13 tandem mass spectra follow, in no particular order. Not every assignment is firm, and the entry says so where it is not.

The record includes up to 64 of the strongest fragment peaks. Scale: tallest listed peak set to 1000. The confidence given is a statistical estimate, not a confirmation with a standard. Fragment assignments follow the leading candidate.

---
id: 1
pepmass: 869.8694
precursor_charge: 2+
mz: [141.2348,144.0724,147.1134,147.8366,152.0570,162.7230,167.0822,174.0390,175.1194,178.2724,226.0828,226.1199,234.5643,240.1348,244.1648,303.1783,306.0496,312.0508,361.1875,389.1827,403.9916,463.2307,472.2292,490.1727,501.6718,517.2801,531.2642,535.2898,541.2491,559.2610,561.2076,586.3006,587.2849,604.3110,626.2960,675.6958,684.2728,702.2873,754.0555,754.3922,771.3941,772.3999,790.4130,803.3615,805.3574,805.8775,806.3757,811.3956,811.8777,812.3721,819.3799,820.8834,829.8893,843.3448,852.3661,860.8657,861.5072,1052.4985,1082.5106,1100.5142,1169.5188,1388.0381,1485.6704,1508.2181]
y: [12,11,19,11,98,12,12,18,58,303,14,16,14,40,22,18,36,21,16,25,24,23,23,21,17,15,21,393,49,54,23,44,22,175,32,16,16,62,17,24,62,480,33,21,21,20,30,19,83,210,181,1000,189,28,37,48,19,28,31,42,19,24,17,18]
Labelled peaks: -
First choice: no confident match
Observed mass: 1737.724 Da

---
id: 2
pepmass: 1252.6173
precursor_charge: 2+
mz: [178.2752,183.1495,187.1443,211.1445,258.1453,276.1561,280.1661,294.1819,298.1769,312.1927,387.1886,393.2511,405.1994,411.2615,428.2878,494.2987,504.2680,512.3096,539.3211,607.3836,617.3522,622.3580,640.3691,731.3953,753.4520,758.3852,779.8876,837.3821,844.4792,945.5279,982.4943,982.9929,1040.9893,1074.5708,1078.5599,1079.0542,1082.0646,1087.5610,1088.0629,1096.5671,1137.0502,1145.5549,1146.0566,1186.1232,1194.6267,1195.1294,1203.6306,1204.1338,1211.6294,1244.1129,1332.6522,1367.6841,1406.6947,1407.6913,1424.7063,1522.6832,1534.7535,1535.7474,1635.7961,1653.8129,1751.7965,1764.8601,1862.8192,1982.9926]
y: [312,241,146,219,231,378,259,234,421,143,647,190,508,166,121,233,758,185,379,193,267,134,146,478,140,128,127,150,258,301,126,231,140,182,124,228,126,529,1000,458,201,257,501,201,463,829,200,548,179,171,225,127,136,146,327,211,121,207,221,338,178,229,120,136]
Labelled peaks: 276.1561 -> y2 +EK, 405.1994 -> y3 +E, 504.2680 -> y4 +V, 617.3522 -> y5 +I, 731.3953 -> y6 +N, 844.4792 -> y7 +L, 945.5279 -> y8 +T, 1074.5708 -> y9 +E, 1211.6294 -> y10 +H, 1522.6832 -> y13 +GSS[Phospho], 1751.7965 -> y15 +TQ, 1145.5549 -> y20^2, 312.1927 -> b3 +ITP, 512.3096 -> b5 +LS, 753.4520 -> b7 +LQ, 258.1453 -> y2-18, 387.1886 -> y3-18, 1367.6841 -> y12-98, 1424.7063 -> y13-98, 1653.8129 -> y15-98, 1862.8192 -> y16-17, 1096.5671 -> y20-98^2, 1137.0502 -> y20-17^2, 294.1819 -> b3-18, 494.2987 -> b5-18, 607.3836 -> b6-18, 187.1443 -> a2, 1203.6306 -> precursor-98^2, 1244.1129 -> precursor-17^2, 183.1495 -> PL-28 internal, 211.1445 -> PL internal, 280.1661 -> PLS-18 internal, 298.1769 -> PLS internal, 411.2615 -> PLSL internal, 539.3211 -> PLSLQ internal, 640.3691 -> PLSLQT internal, 1146.0566 -> y20^2 13C, 1204.1338 -> precursor-98^2 13C
First choice: ITPLSLQTQGSS[Phospho]HETLNIVEEK (confidence 0.70) or ITPLSLQTQGS[Phospho]SHETLNIVEEK (confidence 0.25)
These differ only in where the modification sits.
Observed mass: 2503.220 Da

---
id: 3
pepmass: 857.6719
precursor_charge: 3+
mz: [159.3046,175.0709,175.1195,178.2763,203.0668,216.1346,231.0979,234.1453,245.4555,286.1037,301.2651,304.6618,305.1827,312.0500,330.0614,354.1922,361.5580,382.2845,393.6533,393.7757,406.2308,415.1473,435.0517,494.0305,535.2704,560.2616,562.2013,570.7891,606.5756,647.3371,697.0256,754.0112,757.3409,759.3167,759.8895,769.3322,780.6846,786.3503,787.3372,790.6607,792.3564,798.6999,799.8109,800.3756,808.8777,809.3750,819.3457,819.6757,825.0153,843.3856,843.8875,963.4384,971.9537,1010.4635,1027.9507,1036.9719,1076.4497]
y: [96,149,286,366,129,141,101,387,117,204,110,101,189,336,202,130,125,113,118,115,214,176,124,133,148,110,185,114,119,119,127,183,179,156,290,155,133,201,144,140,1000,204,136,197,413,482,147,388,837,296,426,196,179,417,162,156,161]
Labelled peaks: -
First choice: none found
Observed mass: 2569.994 Da

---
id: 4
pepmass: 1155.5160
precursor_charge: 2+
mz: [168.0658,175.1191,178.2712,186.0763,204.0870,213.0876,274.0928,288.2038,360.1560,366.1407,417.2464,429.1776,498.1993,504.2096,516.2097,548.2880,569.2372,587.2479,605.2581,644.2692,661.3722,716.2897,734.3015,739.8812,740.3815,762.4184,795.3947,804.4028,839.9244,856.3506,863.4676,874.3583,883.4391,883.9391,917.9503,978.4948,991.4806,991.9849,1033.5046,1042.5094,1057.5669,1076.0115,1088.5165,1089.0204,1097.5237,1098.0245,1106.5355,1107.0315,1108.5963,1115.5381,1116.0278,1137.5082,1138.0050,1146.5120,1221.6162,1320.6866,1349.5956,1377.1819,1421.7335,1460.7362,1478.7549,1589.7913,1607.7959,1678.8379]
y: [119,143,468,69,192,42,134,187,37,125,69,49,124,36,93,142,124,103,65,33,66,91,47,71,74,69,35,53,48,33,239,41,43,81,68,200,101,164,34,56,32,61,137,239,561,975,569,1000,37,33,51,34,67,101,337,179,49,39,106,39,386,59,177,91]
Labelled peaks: 175.1191 -> y1 +R, 288.2038 -> y2 +L, 417.2464 -> y3 +E, 548.2880 -> y4 +M, 661.3722 -> y5 +I, 762.4184 -> y6 +T, 863.4676 -> y7 +T, 978.4948 -> y8 +D, 1221.6162 -> y10 +DK, 1320.6866 -> y11 +V, 1421.7335 -> y12 +T, 1478.7549 -> y13 +G, 739.8812 -> y13^2, 1607.7959 -> y14 +E, 804.4028 -> y14^2, 1678.8379 -> y15 +A, 839.9244 -> y15^2, 883.4391 -> y16^2 +S, 1460.7362 -> y13-18, 1589.7913 -> y14-18, 795.3947 -> y14-18^2, 917.9503 -> y17-98^2, 991.4806 -> y18-98^2, 213.0876 -> b2-18, 360.1560 -> b3-18, 605.2581 -> b6-98, 734.3015 -> b7-98, 1349.5956 -> b13-98, 1106.5355 -> precursor-98^2, 1146.5120 -> precursor-18^2, 740.3815 -> y13^2 13C, 883.9391 -> y16^2 13C, 991.9849 -> y18-98^2 13C, 1107.0315 -> precursor-98^2 13C
First choice: ETFS[Phospho]SAEGTVDKDTTIMELR (confidence 0.85) or ETFSS[Phospho]AEGTVDKDTTIMELR (confidence 0.05) or ET[Phospho]FSSAEGTVDKDTTIMELR (confidence 0.05)
These differ only in where the modification sits.
Calculated mass: 2309.0134 Da
Bond coverage: 15 of 19
Observed mass: 2309.017 Da

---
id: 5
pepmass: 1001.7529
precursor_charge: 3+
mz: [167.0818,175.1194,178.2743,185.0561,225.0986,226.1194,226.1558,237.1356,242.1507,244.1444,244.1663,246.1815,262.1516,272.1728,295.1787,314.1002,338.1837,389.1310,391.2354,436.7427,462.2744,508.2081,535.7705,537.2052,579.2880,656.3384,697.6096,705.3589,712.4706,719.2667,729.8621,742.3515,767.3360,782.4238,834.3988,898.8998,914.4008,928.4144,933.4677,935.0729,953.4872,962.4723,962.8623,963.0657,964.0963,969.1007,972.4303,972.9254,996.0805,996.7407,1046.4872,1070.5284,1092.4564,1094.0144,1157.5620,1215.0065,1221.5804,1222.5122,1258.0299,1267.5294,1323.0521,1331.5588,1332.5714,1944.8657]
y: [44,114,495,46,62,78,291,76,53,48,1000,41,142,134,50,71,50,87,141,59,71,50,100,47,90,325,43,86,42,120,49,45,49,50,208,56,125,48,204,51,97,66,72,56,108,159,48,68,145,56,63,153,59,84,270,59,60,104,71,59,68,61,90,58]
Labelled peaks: -
First choice: no confident match
Observed mass: 3002.237 Da

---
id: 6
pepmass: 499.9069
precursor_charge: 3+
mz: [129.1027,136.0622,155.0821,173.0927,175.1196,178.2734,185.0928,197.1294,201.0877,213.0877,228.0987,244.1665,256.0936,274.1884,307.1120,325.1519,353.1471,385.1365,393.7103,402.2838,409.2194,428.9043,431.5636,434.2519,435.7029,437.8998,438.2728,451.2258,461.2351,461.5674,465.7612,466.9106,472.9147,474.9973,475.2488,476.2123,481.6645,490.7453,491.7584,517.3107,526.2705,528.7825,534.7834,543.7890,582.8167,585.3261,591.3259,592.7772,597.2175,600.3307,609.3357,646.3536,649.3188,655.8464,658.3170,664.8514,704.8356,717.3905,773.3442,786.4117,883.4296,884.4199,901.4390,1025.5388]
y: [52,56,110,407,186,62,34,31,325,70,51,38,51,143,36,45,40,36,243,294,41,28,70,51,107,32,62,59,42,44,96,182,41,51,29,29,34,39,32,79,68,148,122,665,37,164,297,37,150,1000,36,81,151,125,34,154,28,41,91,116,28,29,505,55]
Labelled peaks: 175.1196 -> y1 +R, 409.2194 -> y6^2, 465.7612 -> y7^2 +I, 592.7772 -> y9^2 +S[Phospho]S, 649.3188 -> y10^2 +I, 201.0877 -> b2 +AE, 543.7890 -> y9-98^2, 600.3307 -> y10-98^2, 664.8514 -> y11-98^2, 704.8356 -> y11-18^2, 491.7584 -> b9-98^2, 173.0927 -> a2
First choice: AEIS[Phospho]SIRENKDR (confidence 0.70) or AEISS[Phospho]IRENKDR (confidence 0.30)
These differ only in where the modification sits.
Observed mass: 1496.699 Da

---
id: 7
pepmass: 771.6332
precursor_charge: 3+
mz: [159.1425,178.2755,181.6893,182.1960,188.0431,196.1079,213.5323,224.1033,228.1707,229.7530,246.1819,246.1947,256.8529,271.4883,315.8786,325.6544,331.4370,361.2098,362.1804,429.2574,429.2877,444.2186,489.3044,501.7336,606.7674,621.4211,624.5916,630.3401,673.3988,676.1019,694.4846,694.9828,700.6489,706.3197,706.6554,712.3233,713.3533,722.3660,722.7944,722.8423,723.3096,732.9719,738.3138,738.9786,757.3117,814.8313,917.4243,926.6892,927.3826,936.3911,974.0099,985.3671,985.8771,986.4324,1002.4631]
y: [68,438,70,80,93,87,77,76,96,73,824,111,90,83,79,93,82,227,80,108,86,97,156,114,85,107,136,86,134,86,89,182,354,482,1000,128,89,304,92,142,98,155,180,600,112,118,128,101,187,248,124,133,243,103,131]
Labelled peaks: 246.1819 -> y2 +VK, 361.2098 -> y3 +D, 489.3044 -> y4 +K, 429.2574 -> b4, 630.3401 -> b6 +NS, 444.2186 -> b8^2 +QE, 1002.4631 -> b9 +D, 501.7336 -> b9^2, 228.1707 -> y2-18, 917.4243 -> y8-98, 985.3671 -> b17-98^2, 738.9786 -> precursor-98^3, 985.8771 -> b17-98^2 13C
First choice: RSGKNSQEDS[Phospho]EDS[Phospho]EDKDVK (confidence 0.99)
Calculated mass: 2311.8843 Da
Bond coverage: 7 of 18
Observed mass: 2311.878 Da

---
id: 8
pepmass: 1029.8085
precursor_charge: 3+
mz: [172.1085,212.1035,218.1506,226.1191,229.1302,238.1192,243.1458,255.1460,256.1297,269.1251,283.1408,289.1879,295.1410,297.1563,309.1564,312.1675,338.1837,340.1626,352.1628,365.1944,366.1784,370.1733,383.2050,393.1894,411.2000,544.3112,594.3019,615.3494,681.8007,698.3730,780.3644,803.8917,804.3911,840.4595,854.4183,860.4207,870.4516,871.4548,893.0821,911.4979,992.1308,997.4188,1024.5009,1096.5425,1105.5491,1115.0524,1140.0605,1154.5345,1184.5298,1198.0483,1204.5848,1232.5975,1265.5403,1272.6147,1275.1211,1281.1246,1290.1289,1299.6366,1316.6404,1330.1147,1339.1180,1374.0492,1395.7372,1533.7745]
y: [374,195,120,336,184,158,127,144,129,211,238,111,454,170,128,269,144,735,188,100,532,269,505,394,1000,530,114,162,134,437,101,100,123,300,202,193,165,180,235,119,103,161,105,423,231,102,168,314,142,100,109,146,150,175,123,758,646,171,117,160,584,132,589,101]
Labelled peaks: -
First choice: not identified
Observed mass: 3086.404 Da

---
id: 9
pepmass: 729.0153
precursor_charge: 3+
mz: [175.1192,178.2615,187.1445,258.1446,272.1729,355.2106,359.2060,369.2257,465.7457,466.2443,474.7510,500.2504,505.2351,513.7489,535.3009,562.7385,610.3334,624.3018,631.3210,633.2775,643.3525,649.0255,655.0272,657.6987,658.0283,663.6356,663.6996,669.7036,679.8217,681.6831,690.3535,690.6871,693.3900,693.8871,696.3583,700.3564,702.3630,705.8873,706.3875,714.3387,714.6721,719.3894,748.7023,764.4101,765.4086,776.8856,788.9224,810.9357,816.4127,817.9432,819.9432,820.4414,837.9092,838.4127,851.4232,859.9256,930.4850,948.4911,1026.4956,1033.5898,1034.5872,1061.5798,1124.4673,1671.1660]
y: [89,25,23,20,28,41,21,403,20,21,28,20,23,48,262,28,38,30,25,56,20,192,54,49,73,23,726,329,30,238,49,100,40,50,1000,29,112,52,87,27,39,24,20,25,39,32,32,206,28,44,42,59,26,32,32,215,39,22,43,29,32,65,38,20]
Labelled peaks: 175.1192 -> y1 +R, 272.1729 -> y2 +P, 369.2257 -> y3 +P, 633.2775 -> y5 +PS[Phospho], 1124.4673 -> y9, 562.7385 -> y9^2, 355.2106 -> b3 +TPR, 610.3334 -> b6 +PAS, 764.4101 -> b8 +PG, 948.4911 -> b10 +PS, 474.7510 -> b10^2, 1061.5798 -> b11 +L, 693.3900 -> b14^2 +PAR, 776.8856 -> b15^2 +S[Phospho], 535.3009 -> y5-98, 1026.4956 -> y9-98, 513.7489 -> y9-98^2, 690.3535 -> b7-17, 930.4850 -> b10-18, 465.7457 -> b10-18^2, 816.4127 -> b16-18^2, 859.9256 -> b17-98^2, 1033.5898 -> a11, 696.3583 -> precursor-98^3, 466.2443 -> b10-18^2 13C, 693.8871 -> b14^2 13C, 1034.5872 -> a11 13C
First choice: TPRPASPGPSLPARS[Phospho]PS[Phospho]PPR (confidence 0.99)
Calculated mass: 2184.0242 Da
Bond coverage: 10 of 19
Observed mass: 2184.024 Da

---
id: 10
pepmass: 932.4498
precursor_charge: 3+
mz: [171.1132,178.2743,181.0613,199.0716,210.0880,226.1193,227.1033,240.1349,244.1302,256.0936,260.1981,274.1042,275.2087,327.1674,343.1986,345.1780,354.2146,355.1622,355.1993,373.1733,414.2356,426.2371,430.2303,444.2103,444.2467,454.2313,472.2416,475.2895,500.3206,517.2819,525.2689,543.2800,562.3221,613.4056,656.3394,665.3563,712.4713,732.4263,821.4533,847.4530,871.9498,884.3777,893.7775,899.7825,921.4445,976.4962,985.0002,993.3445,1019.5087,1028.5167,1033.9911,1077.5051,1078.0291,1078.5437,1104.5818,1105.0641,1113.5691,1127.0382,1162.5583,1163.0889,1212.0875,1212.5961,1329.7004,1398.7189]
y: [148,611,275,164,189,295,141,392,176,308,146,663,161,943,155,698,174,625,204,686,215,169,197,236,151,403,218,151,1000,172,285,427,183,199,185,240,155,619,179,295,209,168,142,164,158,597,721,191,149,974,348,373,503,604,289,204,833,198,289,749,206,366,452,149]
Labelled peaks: 260.1981 -> y2 +LK, 475.2895 -> y4 +SQ, 562.3221 -> y5 +S, 732.4263 -> y7 +GL, 847.4530 -> y8 +D, 976.4962 -> y9 +E, 1329.7004 -> y12 +PQK, 665.3563 -> y12^2, 1033.9911 -> y18^2, 1077.5051 -> y19^2 +S, 1127.0382 -> y20^2 +V, 1162.5583 -> y21^2 +A, 1212.0875 -> y22^2 +V, 274.1042 -> b3 +ESG, 373.1733 -> b4 +V, 472.2416 -> b5 +V, 543.2800 -> b6 +A, 1398.7189 -> y13-98, 871.9498 -> y16-98^2, 985.0002 -> y18-98^2, 1028.5167 -> y19-98^2, 1113.5691 -> y21-98^2, 199.0716 -> b2-18, 256.0936 -> b3-18, 355.1622 -> b4-18, 454.2313 -> b5-18, 525.2689 -> b6-18, 345.1780 -> a4, 444.2467 -> a5, 171.1132 -> VA internal, 226.1193 -> PQ internal, 227.1033 -> PE internal, 244.1302 -> SGV internal, 343.1986 -> SGVV internal, 354.2146 -> PQK internal, 355.1993 -> PEK internal, 1212.5961 -> y22^2 13C
First choice: ESGVVAVSPEKSES[Phospho]PQKEDGLSSQLK (confidence 0.85) or ESGVVAVSPEKS[Phospho]ESPQKEDGLSSQLK (confidence 0.15)
These differ only in where the modification sits.
Calculated mass: 2794.3274 Da
Bond coverage: 13 of 25
Observed mass: 2794.328 Da

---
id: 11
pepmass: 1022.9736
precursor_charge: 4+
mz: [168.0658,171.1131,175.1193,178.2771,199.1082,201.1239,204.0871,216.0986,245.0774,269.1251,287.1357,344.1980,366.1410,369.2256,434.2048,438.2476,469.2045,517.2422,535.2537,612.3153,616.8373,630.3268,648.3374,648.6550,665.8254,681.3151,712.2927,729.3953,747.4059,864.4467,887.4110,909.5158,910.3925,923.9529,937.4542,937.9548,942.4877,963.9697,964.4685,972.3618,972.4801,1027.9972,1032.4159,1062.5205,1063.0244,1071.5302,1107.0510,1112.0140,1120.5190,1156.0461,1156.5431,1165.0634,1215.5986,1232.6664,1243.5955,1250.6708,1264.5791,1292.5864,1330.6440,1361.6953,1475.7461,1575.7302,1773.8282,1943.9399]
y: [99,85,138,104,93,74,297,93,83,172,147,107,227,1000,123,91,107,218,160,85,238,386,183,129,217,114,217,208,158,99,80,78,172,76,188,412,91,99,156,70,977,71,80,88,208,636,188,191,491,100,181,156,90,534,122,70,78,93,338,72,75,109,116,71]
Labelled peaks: -
First choice: unassigned
Observed mass: 4087.865 Da

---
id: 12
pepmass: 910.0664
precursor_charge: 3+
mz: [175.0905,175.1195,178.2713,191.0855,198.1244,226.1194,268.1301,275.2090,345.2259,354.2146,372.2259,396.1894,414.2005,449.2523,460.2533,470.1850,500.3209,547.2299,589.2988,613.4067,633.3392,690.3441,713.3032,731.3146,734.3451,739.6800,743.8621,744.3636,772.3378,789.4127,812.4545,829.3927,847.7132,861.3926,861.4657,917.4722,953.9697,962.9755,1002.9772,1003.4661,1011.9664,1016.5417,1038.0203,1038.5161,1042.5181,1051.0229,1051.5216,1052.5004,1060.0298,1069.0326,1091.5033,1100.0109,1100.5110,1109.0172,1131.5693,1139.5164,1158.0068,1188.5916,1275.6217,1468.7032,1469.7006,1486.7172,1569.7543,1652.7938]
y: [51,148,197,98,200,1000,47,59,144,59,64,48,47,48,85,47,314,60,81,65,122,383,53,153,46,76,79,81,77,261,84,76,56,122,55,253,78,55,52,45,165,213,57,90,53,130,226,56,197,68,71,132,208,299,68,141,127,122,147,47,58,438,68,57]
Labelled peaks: 175.1195 -> y1 +R, 345.2259 -> y3 +AV, 460.2533 -> y4 +D, 589.2988 -> y5 +E, 690.3441 -> y6 +T, 789.4127 -> y7 +V, 917.4722 -> y8 +Q, 1016.5417 -> y9 +V, 1131.5693 -> y10 +D, 1188.5916 -> y11 +G, 1275.6217 -> y12 +S, 1486.7172 -> y14 +PN, 743.8621 -> y14^2, 1158.0068 -> y21^2, 414.2005 -> b4, 1468.7032 -> y14-18, 1469.7006 -> y14-17, 1569.7543 -> y15-98, 1011.9664 -> y19-98^2, 1109.0172 -> y21-98^2, 268.1301 -> b3-18, 396.1894 -> b4-18, 734.3451 -> b8-98, 198.1244 -> PQ-28 internal, 226.1194 -> PQ internal, 547.2299 -> PPS[Phospho]GK internal, 744.3636 -> y14^2 13C
First choice: STPQPPS[Phospho]GKTT[Phospho]PNSGDVQVTEDAVR (confidence 0.90) or STPQPPS[Phospho]GKT[Phospho]TPNSGDVQVTEDAVR (confidence 0.05)
These differ only in where the modification sits.
Calculated mass: 2727.1790 Da
Bond coverage: 13 of 24
Observed mass: 2727.177 Da

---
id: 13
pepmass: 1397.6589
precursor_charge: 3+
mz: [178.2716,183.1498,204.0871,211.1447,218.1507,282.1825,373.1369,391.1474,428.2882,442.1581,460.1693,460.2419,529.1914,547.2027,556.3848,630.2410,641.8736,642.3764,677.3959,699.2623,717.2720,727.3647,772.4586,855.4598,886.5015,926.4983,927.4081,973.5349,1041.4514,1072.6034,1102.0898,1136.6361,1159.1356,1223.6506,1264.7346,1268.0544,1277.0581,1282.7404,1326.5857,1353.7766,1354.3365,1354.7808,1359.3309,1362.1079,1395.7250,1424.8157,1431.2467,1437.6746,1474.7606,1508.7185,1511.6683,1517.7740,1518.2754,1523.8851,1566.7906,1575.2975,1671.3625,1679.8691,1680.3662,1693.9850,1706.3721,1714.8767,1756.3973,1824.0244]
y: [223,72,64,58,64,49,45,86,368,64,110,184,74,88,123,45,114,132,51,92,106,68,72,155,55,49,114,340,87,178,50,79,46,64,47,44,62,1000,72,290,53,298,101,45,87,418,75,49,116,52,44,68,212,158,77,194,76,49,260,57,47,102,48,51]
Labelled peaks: -
First choice: no peptide assigned
Observed mass: 4189.955 Da

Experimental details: Species in the dataset: Saccharomyces cerevisiae and Homo sapiens. Mass spectrometer used: Orbitrap Fusion Lumos.